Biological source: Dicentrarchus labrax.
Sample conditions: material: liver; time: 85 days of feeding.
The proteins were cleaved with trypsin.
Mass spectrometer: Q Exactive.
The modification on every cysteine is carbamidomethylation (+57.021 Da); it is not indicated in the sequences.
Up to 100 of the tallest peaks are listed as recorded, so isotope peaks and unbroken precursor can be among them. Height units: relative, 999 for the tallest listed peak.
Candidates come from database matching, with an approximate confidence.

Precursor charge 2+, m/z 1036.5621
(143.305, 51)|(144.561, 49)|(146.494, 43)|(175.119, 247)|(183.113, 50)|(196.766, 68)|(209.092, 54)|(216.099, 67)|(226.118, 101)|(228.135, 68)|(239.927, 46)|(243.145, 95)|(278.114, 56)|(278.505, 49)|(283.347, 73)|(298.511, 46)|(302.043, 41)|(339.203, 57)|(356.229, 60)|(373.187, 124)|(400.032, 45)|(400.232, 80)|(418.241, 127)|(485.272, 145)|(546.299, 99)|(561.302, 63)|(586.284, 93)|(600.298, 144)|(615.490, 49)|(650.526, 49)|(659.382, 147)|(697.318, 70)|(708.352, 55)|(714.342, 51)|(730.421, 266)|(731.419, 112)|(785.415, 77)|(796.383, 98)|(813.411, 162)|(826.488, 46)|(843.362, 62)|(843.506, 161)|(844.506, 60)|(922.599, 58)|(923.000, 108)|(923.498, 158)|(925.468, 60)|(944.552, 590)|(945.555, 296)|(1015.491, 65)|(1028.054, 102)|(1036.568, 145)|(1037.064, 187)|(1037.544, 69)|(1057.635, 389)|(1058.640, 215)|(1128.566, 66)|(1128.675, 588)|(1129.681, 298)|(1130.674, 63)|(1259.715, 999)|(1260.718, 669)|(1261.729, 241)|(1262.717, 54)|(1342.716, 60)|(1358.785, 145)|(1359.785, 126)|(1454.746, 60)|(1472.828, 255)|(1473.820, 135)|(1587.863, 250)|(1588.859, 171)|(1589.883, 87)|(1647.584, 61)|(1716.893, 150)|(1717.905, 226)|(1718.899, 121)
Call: INKEDNVMAITLALQTAAR
Reliability: 99%
Chemical formula: C88H154N26O29S
Precursor error: +0.0 ppm
Share of listed intensity explained: 83%
Cleavages seen: 15 of 18
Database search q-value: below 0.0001
Protein: Dolichyl-diphosphooligosaccharide--protein glycosyltransferase subunit 2 (rpn2, A0A8C4FDG4)
Protein positions: 166-184
Protein's organism: Dicentrarchus labrax
Measured neutral mass: 2071.110 Da
Residues whose order the peaks leave open: I1-N2, T16-A18
Assigned peaks:
- 1259.715: y_12
- 1260.718: y_12 isotope
- 944.552: y_9
- 1128.675: y_11
- 1057.635: y_10
- 1129.681: y_11 isotope
- 945.555: y_9 isotope
- 730.421: y_7
- 1472.828: y_14
- 1587.863: y_15
- 175.119: y_1
- 1261.729: y_12 2nd isotope
- 1717.905: y_16 isotope
- 1058.640: y_10 isotope
- 1037.064: parent^2+ isotope
- 1588.859: y_15 isotope
- 813.411: b_7
- 843.506: y_8
- 923.498: y_17^2+ isotope
- 1716.893: y_16
- 659.382: y_6
- 485.272: b_4
- 1036.568: parent^2+
- 1358.785: y_13
- 600.298: b_5
- 1473.820: y_14 isotope
- 418.241: y_4
- 1359.785: y_13 isotope
- 1718.899: y_16 2nd isotope
- 731.419: y_7 isotope
- 923.000: y_17^2+
- 1028.054: parent-NH3^2+
- 546.299: y_5
- 796.383: b_7-NH3
- 243.145: internal-NK
- 400.232: y_4-H2O
- 785.415: a_7
- 697.318: b_6-NH3
- 228.135: b_2
- 1128.566: b_10
- 1015.491: b_9
- 1342.716: b_12
- 844.506: y_8 isotope
- 356.229: b_3
- 339.203: b_3-NH3
- 714.342: b_6